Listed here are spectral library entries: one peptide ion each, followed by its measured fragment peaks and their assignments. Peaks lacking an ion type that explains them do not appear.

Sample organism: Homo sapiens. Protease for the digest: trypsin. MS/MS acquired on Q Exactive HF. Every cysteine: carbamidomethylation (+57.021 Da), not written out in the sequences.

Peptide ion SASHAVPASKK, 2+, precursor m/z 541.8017
110.072 49 H immonium
129.103 100 y1-18
130.086 21 y1-17
131.081 12 a2
147.113 41 y1
159.077 12 b2
209.103 10 int. HA
216.134 13 int. SK
225.097 13 int. SH
256.128 10 int. PAS
275.206 8 y2
296.135 10 int. ASH
355.170 12 a4
365.158 7 b4-18
383.164 13 b4
384.223 26 int. PASK
419.252 12 y8^2
426.207 9 a5
436.197 7 b5-18
454.203 67 b5
462.769 19 y9^2
512.319 6 y5-18
530.331 63 y5
553.273 50 b6
629.396 14 y6
700.430 40 y7
837.506 6 y8
Match confidence: almost certain

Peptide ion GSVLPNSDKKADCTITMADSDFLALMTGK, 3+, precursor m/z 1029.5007
120.081 12 F immonium
129.102 11 y1-18
145.061 3 b2
147.112 2 y1
204.134 9 y2
212.103 5 int. PN
216.134 3 a3
226.119 100 b3-18
244.129 46 b3
305.182 22 y3
329.217 9 a4
357.211 9 b4
414.161 12 int. PNSD
436.222 16 y4
549.305 14 y5
620.341 12 y6
733.420 3 y7
880.490 5 y8
1082.547 10 y10
1197.569 13 y11
1268.607 12 y12
1399.649 5 y13
1400.647 6 y13+i
1500.680 5 y14
Match confidence: almost certain